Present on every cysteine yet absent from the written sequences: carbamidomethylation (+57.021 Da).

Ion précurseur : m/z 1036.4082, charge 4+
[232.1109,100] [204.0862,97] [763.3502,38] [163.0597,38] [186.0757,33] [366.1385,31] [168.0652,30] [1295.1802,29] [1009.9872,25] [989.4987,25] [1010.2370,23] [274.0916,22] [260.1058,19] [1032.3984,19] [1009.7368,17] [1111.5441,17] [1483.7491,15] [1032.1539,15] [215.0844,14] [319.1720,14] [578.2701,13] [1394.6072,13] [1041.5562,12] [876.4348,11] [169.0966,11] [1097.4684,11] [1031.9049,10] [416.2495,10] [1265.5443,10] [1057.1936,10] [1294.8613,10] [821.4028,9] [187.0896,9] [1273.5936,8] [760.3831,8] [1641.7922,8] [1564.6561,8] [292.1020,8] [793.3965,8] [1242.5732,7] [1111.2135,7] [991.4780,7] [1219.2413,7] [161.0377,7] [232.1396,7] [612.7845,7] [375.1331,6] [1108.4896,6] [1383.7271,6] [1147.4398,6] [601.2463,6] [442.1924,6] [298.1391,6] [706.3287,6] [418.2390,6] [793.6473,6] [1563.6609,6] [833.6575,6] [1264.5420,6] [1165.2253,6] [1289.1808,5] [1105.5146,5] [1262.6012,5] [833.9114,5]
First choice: CVDGQCICHEGFTGLDCGQHSCPSDCNN(+0.98)LGQCVSGR (confidence 65%); CVDGQCICHEGFTGLDCGQHSCPSDCN(+0.98)NLGQCVSGR (confidence 15%)
The fragments leave the site open.
Measured neutral mass: 4141.604 Da
Ion assignments, assuming the first:
[232.1109,100][a2] [204.0862,97][?] [763.3502,38][y7] [163.0597,38][?] [186.0757,33][?] [366.1385,31][?] [168.0652,30][?] [1295.1802,29][y34(3+)] [1009.9872,25][?] [989.4987,25][?] [1010.2370,23][?] [274.0916,22][?] [260.1058,19][b2] [1032.3984,19][prec-NH3(4+)+i] [1009.7368,17][?] [1111.5441,17][?] [1483.7491,15][?] [1032.1539,15][prec-NH3(4+)] [215.0844,14][?] [319.1720,14][y3] [578.2701,13][y5] [1394.6072,13][?] [1041.5562,12][?] [876.4348,11][y8] [169.0966,11][?] [1097.4684,11][?] [1031.9049,10][prec-H2O(4+)] [416.2495,10][?] [1265.5443,10][y11] [1057.1936,10][?] [1294.8613,10][?] [821.4028,9][?] [187.0896,9][?] [1273.5936,8][?] [760.3831,8][?] [1641.7922,8][?] [1564.6561,8][y14] [292.1020,8][?] [793.3965,8][?] [1242.5732,7][?] [1111.2135,7][?] [991.4780,7][?] [1219.2413,7][?] [161.0377,7][?] [232.1396,7][y2] [612.7845,7][?] [375.1331,6][b3] [1108.4896,6][?] [1383.7271,6][?] [1147.4398,6][y20(2+)] [601.2463,6][?] [442.1924,6][?] [298.1391,6][?] [706.3287,6][y6] [418.2390,6][y4] [793.6473,6][?] [1563.6609,6][?] [833.6575,6][?] [1264.5420,6][?] [1165.2253,6][?] [1289.1808,5][?] [1105.5146,5][y10] [1262.6012,5][?] [833.9114,5][?]

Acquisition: Protease used: trypsin. Fragmented by HCD.